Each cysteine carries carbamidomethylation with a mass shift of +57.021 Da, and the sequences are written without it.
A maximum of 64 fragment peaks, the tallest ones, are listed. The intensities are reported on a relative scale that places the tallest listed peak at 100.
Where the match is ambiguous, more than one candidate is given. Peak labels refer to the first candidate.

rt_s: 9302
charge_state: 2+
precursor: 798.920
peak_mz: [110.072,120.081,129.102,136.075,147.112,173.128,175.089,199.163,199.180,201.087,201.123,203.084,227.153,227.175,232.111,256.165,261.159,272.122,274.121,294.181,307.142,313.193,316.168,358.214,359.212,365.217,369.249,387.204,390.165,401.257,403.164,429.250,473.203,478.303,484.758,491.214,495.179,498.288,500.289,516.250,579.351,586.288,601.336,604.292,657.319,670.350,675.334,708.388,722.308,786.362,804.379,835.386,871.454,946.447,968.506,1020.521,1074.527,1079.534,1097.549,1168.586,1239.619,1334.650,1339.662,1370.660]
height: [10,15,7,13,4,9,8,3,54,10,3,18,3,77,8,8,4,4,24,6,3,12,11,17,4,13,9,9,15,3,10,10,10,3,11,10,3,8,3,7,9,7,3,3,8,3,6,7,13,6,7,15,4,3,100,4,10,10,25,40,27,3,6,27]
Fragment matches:
- 147.112: y1 +K
- 294.181: y2 +F
- 365.217: y3 +A
- 478.303: y4 +I
- 579.351: y5 +T
- 708.388: y6 +E
- 871.454: y7 +Y
- 968.506: y8 +P
- 484.758: y8^2+
- 1097.549: y9 +E
- 1168.586: y10 +A
- 1239.619: y11 +A
- 1370.660: y12 +M
- 227.175: b2 +LL
- 358.214: b3 +M
- 429.250: b4 +A
- 500.289: b5 +A
- 129.102: y1-18
- 1079.534: y9-18
- 199.180: a2
- 401.257: a4
- 175.089: int MA-28
- 201.087: int AE
- 203.084: int MA
- 272.122: int AAE
- 274.121: int MAA
- 316.168: int LMA
- 387.204: int LMAA
- 390.165: int EPY
- 403.164: int MAAE
- 491.214: int PYET
- 604.292: int PYETI
- 675.334: int PYETIA
- 120.081: imm F
- 136.075: imm Y
Possible identities:
- LLMAAEPYETIAFK (0.99)
Modifications: none; Elemental formula: C75H117N15O21S; Theoretical neutral mass: 1595.8269 Da; Matched intensity: 76%; Source protein: Splicing factor 3A subunit 2 (SF3A2, Q15428); Protein positions: 169-182; Species: Homo sapiens; Precursor neutral mass: 1595.825 Da; Residues the ladder does not order: none

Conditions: Origin (species): Homo sapiens. Recorded for this sample: strain: K562; treatment: none (nuclear proteome); extract: nuclear extract, FASP digest; method: label-free, SAX fractionation; fraction: SAX pH 5. Fragmentation used: HCD.